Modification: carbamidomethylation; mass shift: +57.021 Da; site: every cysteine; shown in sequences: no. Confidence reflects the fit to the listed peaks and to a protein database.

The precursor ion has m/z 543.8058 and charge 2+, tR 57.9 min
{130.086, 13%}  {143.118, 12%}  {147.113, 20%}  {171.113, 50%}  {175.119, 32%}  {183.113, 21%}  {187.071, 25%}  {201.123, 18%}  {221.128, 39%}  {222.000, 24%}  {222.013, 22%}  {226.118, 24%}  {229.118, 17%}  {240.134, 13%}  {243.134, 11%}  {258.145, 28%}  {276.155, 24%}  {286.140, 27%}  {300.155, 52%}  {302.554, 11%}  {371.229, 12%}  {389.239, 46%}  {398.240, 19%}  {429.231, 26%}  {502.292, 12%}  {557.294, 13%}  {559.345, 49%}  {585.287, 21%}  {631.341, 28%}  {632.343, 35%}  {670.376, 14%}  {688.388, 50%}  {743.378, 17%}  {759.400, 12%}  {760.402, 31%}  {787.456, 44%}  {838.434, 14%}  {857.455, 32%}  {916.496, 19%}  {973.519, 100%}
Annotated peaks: [(130.086, "y1-NH3+"), (143.118, "a2+"), (147.113, "y1+"), (171.113, "b2+"), (187.071, "int(GE)"), (201.123, "int(EV-CO)"), (229.118, "int(EV)"), (243.134, "int(IE)"), (258.145, "y2-H2O+"), (276.155, "y2+"), (286.140, "int(GEV)"), (300.155, "b3+"), (371.229, "y3-H2O+"), (389.239, "y3+"), (557.294, "a6+"), (559.345, "y5+"), (585.287, "b6+"), (670.376, "y6-H2O+"), (688.388, "y6+"), (787.456, "y7+"), (916.496, "y8+"), (973.519, "y9+")]
Proposed peptide: IGEVEGIIEK 99%
Modifications: none
Theoretical neutral mass: 1085.5968 Da
Precursor error: +0.2 ppm
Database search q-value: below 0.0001
Taxon: Cajanus cajan
Order not fixed by the main ion series: none

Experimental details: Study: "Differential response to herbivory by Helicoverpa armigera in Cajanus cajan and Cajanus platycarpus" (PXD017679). The sample comes from Cajanus cajan. Experimental condition: material: leaf. The digest was prepared with trypsin. Acquired on Q Exactive HF.